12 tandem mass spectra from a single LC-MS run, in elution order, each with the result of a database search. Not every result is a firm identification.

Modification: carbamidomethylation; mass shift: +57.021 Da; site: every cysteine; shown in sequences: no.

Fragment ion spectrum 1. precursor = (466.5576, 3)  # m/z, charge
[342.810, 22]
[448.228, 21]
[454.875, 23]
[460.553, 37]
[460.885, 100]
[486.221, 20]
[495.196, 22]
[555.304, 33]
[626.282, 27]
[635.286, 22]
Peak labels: none made
Possible identities: unidentified

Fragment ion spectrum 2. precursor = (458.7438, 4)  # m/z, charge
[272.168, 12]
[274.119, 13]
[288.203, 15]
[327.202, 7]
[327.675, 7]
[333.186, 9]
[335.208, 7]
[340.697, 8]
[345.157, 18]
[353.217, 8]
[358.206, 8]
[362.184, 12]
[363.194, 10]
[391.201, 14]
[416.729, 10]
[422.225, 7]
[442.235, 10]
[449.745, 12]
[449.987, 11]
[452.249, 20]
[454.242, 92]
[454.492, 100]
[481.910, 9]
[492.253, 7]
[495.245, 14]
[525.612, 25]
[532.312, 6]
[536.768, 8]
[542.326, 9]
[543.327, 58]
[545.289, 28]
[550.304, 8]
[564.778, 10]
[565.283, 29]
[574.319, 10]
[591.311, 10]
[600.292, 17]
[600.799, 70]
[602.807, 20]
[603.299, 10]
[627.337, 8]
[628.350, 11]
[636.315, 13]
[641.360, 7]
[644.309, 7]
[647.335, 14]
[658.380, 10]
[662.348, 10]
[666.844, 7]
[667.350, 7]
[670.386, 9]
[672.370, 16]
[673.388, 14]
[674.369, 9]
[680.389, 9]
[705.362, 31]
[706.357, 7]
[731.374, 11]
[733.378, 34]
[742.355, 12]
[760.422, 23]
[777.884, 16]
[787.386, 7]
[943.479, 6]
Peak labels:
* 333.186 = y3 +ASR
* 733.378 = y7
* 416.729 = y8²⁺ +V
* 274.119 = b2 +WS
* 345.157 = b3 +A
* 943.479 = b9
* 454.242 = prec-H2O⁴⁺
* 454.492 = prec-NH3⁴⁺
Possible identities:
#1 WSASIVGELGVTLADASR: very low

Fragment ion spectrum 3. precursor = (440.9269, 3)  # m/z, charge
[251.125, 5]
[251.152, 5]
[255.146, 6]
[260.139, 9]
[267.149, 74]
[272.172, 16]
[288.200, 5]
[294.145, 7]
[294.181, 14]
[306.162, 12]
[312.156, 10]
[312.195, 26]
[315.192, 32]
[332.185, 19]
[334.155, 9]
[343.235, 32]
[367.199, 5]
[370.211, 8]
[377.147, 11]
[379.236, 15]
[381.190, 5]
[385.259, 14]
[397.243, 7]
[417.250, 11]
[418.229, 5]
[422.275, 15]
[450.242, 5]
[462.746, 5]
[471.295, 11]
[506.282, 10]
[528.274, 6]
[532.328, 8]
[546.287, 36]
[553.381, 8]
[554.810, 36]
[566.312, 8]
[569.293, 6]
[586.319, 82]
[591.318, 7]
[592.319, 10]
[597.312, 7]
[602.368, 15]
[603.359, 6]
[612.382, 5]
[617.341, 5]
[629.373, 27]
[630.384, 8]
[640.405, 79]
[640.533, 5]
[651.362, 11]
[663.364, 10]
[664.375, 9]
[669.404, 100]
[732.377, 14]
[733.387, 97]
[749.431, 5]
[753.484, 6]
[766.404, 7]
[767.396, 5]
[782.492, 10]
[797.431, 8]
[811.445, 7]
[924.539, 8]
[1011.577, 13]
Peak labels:
* 811.445 = y6
* 924.539 = y7 +I
* 1011.577 = y8 +S
* 506.282 = y8²⁺
* 554.810 = y9²⁺ +P
* 370.211 = y9³⁺
* 397.243 = b4
* 379.236 = b4-H2O
Possible identities:
#1 IVPSIYRPFTK: medium

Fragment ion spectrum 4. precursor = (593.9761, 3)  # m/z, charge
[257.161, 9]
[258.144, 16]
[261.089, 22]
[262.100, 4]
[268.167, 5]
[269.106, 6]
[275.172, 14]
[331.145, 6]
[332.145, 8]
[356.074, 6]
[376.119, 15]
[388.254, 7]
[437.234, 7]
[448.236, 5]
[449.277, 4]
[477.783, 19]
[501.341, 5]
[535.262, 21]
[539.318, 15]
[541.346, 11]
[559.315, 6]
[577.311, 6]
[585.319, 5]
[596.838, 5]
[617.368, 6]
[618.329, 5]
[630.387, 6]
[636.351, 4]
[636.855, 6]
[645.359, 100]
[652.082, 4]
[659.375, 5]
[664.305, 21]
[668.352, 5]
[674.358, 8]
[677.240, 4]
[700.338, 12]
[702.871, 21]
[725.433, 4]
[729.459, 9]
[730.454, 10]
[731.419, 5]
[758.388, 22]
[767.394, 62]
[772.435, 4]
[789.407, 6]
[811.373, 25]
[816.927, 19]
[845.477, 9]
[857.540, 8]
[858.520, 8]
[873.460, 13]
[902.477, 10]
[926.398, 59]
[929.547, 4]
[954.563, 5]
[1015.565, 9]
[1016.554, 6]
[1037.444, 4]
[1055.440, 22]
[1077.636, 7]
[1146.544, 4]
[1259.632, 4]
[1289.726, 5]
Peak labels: none made
Possible identities: no reliable match
Seems to contain ions of: MEDFESSWR [z=2] - b2 261.089, b3 376.119, y4 535.262, y5 664.305, y6 811.373, y7 926.398, y8 1055.440

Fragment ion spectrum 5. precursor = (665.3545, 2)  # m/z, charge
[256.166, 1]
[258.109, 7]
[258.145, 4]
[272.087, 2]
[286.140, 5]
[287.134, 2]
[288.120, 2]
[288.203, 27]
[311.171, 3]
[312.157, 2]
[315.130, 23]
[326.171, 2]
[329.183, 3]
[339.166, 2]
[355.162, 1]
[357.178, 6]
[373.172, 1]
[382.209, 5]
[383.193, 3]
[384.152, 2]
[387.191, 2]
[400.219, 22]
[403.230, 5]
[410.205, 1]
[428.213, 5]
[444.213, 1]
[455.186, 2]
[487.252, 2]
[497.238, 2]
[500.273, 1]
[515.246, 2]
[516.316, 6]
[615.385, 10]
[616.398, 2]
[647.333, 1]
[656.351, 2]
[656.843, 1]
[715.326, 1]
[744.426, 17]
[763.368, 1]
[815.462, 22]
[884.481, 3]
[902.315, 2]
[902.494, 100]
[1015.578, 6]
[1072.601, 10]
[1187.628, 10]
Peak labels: none made
Possible identities: unassigned

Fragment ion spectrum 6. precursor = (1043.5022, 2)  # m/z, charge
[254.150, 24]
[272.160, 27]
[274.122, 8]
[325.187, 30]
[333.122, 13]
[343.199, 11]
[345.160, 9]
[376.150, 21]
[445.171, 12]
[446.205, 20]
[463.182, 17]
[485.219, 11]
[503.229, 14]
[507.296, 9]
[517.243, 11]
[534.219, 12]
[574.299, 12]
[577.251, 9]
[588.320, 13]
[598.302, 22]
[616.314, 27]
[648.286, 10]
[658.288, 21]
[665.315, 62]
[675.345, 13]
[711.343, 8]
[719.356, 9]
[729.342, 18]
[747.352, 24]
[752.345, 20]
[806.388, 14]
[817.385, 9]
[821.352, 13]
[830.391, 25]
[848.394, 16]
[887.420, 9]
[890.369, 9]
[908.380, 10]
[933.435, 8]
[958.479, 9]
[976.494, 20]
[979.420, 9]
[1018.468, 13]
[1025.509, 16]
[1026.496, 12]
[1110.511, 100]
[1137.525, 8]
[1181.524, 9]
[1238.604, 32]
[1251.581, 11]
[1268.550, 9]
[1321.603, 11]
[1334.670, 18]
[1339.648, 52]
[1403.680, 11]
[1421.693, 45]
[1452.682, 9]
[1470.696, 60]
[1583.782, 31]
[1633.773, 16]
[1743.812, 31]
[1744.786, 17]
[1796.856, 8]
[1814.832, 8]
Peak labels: none made
Possible identities: no reliable match

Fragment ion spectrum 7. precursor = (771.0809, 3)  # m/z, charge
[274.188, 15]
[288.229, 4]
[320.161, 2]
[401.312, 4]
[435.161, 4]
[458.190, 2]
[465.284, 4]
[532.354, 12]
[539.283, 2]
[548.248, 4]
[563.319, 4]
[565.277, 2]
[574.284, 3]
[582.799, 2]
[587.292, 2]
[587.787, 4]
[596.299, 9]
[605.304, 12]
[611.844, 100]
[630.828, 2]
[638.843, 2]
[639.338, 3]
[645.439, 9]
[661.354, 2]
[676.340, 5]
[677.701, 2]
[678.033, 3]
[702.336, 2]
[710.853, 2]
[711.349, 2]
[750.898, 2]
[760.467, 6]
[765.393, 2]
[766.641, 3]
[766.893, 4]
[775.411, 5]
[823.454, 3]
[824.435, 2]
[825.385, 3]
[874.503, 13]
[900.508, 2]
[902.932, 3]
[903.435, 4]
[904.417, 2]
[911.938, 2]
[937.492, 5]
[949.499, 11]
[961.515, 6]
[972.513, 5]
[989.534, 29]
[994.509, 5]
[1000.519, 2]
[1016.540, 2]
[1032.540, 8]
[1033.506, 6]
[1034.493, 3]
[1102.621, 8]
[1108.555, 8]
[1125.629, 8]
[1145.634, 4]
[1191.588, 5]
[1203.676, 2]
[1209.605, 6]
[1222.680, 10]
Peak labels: none made
Possible identities: unassigned
Seems to contain ions of: QHDALLGAEDPKLSEM(ox)ALLASVVHTYQK [z=4] - y4 539.283, b5 565.277, y5 676.340, y6 775.411, y8 961.515, y10 1145.634

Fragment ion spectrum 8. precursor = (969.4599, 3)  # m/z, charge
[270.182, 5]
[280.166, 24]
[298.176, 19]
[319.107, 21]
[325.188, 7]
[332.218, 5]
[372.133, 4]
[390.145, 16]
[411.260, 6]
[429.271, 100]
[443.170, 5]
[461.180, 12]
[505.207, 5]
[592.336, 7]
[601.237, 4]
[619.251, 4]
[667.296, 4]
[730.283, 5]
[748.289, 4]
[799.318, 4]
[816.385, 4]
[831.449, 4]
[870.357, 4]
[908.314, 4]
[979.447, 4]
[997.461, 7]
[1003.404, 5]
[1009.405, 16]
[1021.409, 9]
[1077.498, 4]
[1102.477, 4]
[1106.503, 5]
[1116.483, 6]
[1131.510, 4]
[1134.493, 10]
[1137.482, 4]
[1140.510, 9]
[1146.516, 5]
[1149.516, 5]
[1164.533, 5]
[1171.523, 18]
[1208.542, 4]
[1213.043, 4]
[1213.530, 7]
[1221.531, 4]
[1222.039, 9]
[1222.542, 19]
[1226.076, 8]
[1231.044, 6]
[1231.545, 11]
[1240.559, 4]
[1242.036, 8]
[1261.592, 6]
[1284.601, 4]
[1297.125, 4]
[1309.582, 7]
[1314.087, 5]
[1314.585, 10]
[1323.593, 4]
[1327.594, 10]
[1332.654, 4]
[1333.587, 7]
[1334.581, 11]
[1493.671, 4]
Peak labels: none made
Possible identities: unknown

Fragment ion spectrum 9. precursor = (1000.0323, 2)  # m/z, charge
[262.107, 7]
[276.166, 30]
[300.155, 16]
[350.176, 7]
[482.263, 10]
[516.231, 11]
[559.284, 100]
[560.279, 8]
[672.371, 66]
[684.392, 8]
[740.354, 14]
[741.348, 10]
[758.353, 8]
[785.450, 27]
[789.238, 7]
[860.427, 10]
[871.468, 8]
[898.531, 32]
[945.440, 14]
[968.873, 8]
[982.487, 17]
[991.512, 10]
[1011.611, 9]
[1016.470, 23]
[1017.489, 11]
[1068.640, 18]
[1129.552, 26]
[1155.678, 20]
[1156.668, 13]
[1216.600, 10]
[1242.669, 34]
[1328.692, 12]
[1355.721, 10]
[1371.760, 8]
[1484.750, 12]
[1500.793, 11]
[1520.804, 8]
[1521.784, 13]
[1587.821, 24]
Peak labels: none made
Possible identities: unidentified

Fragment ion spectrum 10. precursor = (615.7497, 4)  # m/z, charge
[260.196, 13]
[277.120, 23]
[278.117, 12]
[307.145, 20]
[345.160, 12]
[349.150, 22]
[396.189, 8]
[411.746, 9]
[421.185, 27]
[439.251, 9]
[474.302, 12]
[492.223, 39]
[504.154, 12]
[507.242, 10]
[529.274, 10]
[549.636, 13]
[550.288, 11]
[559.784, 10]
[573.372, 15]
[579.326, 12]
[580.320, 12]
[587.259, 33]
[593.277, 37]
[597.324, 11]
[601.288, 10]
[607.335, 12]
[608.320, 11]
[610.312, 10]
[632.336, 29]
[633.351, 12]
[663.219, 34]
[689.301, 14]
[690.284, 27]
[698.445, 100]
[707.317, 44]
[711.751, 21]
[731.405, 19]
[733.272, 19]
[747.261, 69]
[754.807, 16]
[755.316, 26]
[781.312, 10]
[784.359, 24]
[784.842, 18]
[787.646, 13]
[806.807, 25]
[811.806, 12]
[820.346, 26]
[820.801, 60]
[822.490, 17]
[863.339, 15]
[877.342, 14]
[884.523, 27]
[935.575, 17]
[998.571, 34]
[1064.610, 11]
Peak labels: none made
Possible identities: no reliable match

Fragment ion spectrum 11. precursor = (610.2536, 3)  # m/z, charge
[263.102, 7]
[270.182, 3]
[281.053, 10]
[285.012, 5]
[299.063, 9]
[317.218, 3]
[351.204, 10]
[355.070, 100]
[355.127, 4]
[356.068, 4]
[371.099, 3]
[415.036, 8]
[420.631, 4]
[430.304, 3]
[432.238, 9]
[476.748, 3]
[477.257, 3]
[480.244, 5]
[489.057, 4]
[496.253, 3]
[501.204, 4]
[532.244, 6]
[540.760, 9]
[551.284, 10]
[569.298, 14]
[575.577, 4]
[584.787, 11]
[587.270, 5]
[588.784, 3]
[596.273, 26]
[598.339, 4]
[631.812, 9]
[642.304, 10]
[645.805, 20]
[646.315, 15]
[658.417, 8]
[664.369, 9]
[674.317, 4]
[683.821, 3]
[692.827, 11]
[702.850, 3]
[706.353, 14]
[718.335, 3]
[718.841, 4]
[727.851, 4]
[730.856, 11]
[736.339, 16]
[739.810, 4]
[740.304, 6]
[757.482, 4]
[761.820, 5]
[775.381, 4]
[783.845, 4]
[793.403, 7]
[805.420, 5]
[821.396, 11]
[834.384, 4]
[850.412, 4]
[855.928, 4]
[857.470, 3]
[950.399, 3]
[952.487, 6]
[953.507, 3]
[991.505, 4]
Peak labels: none made
Possible identities: no confident match
Seems to contain ions of: NKDFTDRDAQVLGLSTDSEFVHHAWR [z=5] - y3 432.238, y4 569.298, y5 706.353, y6 805.420, y7 952.487

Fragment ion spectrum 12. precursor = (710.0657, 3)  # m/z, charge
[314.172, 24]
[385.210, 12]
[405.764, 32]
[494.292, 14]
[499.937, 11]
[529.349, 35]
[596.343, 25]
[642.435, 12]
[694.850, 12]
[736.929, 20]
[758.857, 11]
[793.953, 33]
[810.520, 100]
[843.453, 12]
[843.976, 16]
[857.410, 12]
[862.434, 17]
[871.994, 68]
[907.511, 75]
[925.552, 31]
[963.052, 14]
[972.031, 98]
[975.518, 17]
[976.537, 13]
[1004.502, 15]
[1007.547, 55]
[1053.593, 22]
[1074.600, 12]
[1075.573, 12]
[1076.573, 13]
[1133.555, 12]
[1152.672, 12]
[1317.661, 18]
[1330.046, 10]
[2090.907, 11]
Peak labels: none made
Possible identities: no reliable match

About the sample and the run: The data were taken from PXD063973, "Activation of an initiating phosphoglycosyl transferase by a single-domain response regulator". The biological material was derived from Myxococcus xanthus DK 1622. Experimental condition: strain: DK1622 background; material: cells. Protease: trypsin. The fragmentation method was HCD, and the measurements were made on Orbitrap Exploris 480.